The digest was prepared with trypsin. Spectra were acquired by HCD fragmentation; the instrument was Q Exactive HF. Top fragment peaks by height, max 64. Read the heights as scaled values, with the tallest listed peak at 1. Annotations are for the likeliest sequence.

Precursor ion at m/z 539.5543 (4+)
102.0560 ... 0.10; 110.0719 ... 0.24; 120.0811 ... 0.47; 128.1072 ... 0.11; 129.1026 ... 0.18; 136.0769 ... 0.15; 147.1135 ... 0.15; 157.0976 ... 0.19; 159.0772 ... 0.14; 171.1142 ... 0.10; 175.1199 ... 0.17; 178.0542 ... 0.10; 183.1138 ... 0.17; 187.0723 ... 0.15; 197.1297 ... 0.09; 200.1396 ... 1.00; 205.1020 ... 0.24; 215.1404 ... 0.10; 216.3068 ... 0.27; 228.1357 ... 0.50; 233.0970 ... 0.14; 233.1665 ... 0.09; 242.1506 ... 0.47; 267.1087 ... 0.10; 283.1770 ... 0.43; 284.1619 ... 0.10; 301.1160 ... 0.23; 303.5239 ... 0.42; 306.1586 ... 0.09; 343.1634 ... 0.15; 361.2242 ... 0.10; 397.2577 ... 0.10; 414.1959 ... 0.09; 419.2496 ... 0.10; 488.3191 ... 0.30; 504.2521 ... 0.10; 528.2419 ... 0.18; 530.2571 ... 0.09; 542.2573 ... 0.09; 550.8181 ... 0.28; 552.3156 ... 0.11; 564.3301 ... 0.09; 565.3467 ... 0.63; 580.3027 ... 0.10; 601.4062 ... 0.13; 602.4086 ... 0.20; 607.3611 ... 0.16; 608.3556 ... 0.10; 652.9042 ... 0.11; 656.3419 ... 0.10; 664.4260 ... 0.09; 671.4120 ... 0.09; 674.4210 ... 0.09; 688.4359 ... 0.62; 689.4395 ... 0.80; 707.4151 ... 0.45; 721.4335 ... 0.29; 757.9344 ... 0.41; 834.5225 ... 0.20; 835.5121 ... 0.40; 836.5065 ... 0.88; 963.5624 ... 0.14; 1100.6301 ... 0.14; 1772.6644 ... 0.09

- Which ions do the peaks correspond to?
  {"a2": 200.1396, "y5": 565.3467, "b2": 228.1357, "y13^2": 707.4151, "y5^2": 283.1770, "y14^2": 757.9344, "y7": 721.4335, "y10^2": 550.8181, "imm H": 110.0719, "DAN internal": 301.1160, "y8": 834.5225, "y1-H2O": 129.1026, "b5": 528.2419, "y11^2": 607.3611, "y1": 147.1135, "b3": 343.1634, "y10": 1100.6301, "y9": 963.5624, "y3": 397.2577, "y7^2": 361.2242, "imm E": 102.0560, "PAH internal": 306.1586, "b4": 414.1959, "y6": 664.4260}

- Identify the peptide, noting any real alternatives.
  NLDANITSIIHEIGVPAHIK
Est. probability: 0.99
Close rivals: n/a

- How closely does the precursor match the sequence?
  The m/z should be 539.5522 in theory, so the error is +3.9 ppm.